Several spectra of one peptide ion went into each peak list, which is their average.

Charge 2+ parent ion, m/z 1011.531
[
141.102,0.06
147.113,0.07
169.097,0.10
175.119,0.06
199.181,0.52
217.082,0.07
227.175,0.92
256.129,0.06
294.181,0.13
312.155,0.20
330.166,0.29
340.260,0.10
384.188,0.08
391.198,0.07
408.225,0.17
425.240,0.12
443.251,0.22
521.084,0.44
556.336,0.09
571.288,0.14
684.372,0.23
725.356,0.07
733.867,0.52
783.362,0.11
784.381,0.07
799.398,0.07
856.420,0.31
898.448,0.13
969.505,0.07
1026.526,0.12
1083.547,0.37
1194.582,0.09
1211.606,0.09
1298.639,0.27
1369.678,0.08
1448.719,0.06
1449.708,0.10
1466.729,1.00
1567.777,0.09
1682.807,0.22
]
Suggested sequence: ILIN(+0.98)TPASQGGIGDLYNFK, probability 99%
Formula: C92H144N22O29 | Backbone bonds with an ion: 17 of 18 | From protein: Bifunctional aldehyde-alcohol dehydrogenase AdhE (adhE, P0A9Q7) | Position in protein: 394-412 | Order not shown by the fragments: none
What each peak is: 141.10: internal PA-CO; 147.11: y1; 169.10: internal PA; 199.18: a2; 217.08: internal N(+0.98)T; 227.18: b2; 256.13: internal PAS; 294.18: y2; 312.16: internal IN(+0.98)T-H2O; 330.17: internal IN(+0.98)T; 340.26: b3; 384.19: internal PASQ; 391.20: y3-NH3; 408.23: y3; 443.25: internal LIN(+0.98)T; 556.34: b5; 571.29: y4; 684.37: y5; 725.36: y14-NH3^2; 733.87: y14^2; 799.40: y6; 856.42: y7; 898.45: y17^2; 969.51: y8; 1026.53: y9; 1083.55: y10; 1194.58: y11-NH3; 1211.61: y11; 1298.64: y12; 1369.68: y13; 1448.72: y14-H2O; 1449.71: y14-NH3; 1466.73: y14; 1567.78: y15; 1682.81: y16

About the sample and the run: Organism(s): Escherichia coli. Method used for fragmentation: HCD.